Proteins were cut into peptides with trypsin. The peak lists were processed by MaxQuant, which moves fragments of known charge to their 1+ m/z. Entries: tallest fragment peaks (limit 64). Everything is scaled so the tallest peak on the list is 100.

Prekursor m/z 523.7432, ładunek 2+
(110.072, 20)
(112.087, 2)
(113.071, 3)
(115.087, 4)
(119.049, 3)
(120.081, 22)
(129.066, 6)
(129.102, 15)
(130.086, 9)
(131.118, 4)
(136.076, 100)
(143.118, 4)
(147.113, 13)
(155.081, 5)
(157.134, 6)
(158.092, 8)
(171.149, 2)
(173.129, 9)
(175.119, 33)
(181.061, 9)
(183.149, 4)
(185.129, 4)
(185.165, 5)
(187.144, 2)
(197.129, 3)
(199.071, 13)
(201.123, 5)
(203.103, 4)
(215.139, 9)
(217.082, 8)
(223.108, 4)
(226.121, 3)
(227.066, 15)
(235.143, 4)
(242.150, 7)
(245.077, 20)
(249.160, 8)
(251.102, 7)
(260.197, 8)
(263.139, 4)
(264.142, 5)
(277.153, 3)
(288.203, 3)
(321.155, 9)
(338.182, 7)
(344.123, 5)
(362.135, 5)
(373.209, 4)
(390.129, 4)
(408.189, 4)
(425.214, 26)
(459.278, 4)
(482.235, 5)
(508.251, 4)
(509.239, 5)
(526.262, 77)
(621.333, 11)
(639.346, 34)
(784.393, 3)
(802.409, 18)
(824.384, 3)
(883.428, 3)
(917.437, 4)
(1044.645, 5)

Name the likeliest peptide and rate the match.
EDYLTSYR
Match probability: 0.99

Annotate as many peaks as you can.
- 175.119: y1 +R
- 338.182: y2 +Y
- 425.214: y3 +S
- 526.262: y4 +T
- 639.346: y5 +L
- 802.409: y6 +Y
- 917.437: y7 +D
- 245.077: b2 +ED
- 158.092: y1-NH3
- 321.155: y2-NH3
- 408.189: y3-NH3
- 508.251: y4-H2O
- 509.239: y4-NH3
- 621.333: y5-H2O
- 784.393: y6-H2O
- 227.066: b2-H2O
- 390.129: b3-H2O
- 217.082: a2
- 187.144: internal LT-CO
- 197.129: internal LT-H2O
- 215.139: internal LT
- 223.108: internal SY-CO
- 249.160: internal YL-CO
- 251.102: internal SY
- 277.153: internal YL
- 112.087: imm. R-NH3
- 136.076: imm. Y

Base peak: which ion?
It is imm. Y at m/z 136.076: the immonium ion of tyrosine.

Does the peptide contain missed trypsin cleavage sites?
No.

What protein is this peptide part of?
Mediator of DNA damage checkpoint protein 1 (LOC118266838, A0A9R0E560, Spodoptera frugiperda), residues 5 to 12 (not unique: other genes encoding it, 2).

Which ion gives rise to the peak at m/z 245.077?
The peak at m/z 245.077 belongs to b2, i.e. the first 2 residues (ED), charge 1+.